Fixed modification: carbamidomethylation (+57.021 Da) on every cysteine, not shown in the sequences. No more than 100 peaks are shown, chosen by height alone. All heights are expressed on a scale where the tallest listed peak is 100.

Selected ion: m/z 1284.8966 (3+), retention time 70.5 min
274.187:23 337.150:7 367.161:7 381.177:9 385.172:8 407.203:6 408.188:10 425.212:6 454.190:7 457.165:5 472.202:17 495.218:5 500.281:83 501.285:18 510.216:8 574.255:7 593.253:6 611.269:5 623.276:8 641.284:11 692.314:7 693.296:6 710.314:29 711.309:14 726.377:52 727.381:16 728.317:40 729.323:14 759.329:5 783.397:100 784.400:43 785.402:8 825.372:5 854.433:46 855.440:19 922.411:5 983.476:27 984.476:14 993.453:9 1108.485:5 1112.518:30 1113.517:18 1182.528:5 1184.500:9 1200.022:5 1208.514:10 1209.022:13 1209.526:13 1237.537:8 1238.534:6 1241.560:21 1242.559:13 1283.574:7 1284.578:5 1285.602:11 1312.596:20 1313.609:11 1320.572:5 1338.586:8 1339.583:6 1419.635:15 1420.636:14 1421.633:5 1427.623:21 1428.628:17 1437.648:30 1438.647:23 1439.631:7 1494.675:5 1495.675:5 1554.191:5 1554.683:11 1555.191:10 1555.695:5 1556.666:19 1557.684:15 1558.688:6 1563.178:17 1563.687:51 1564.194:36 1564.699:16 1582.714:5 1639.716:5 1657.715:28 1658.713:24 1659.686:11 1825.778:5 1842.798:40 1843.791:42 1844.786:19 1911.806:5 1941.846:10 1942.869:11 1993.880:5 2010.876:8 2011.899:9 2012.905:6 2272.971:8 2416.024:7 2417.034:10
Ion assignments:
y(2): 274.187
b(3)-NH3: 337.150
internal-PPAD: 381.177
internal-PASE: 385.172
b(4)-H2O: 407.203
b(4)-NH3: 408.188
b(4): 425.212
internal-PASES: 472.202
b(5)-NH3: 495.218
y(4): 500.281
y(4) isotope: 501.285
internal-PPADE: 510.216
internal-PPADET: 611.269
b(6)-H2O: 623.276
b(6): 641.284
b(7)-H2O: 710.314
y(6): 726.377
y(6) isotope: 727.381
b(7): 728.317
b(7) isotope: 729.323
y(7): 783.397
y(7) isotope: 784.400
y(7) 2nd isotope: 785.402
b(8): 825.372
y(8): 854.433
y(8) isotope: 855.440
b(9): 922.411
y(9): 983.476
y(9) isotope: 984.476
b(10): 993.453
b(11): 1108.485
y(10): 1112.518
y(10) isotope: 1113.517
y(24)(2+): 1208.514
y(24)(2+) isotope: 1209.022
y(24)(2+) 2nd isotope: 1209.526
b(12): 1237.537
b(12) isotope: 1238.534
y(11): 1241.560
y(11) isotope: 1242.559
y(12): 1312.596
y(12) isotope: 1313.609
b(13)-H2O: 1320.572
b(13): 1338.586
b(13) isotope: 1339.583
b(14)-H2O: 1419.635
b(14)-H2O isotope: 1420.636
b(14)-H2O 2nd isotope: 1421.633
y(13): 1427.623
y(13) isotope: 1428.628
b(14): 1437.648
b(14) isotope: 1438.647
b(15): 1494.675
b(15) isotope: 1495.675
y(31)-H2O(2+): 1554.191
y(31)-NH3(2+): 1554.683
y(31)-NH3(2+) isotope: 1555.191
y(31)-NH3(2+) 2nd isotope: 1555.695
y(14): 1556.666
y(31)(2+): 1563.178
b(16)-H2O: 1563.687
b(16)-H2O isotope: 1564.699
y(15)-H2O: 1639.716
y(15): 1657.715
y(15) isotope: 1658.713
y(17)-NH3: 1825.778
y(17): 1842.798
y(17) isotope: 1843.791
y(17) 2nd isotope: 1844.786
b(20): 1911.806
y(18): 1941.846
b(21): 2010.876
y(24): 2416.024
y(24) isotope: 2417.034
Peptide call: QQPASESPPADETVGSGGSEVGQTEDAEEEAGPEPEVR
Certainty: 99%
Runners-up: nothing close
PTMs: none; Molecular formula: C156H242N44O70; Calculated mass: 3851.6729 Da; Mass error: -1.3 ppm; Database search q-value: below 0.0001; Protein match: Eukaryotic translation initiation factor 3 subunit B (Eif3b, A0A3L7HQ14); Observed mass: 3851.668 Da; Residues whose order the peaks leave open: Q1-A4, S5-E6, S16-E20, G22-Q23, P33-E34, P35-E36, V37-R38

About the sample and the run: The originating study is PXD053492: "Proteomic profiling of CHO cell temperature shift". Species: Cricetulus griseus. Conditions of this sample: strain: CHO-K1 (monoclonal antibody producing); material: cells; medium: SFM-II; treatment: 37 °C (no shift). Proteolysis: trypsin. Setup: Orbitrap Eclipse, HCD.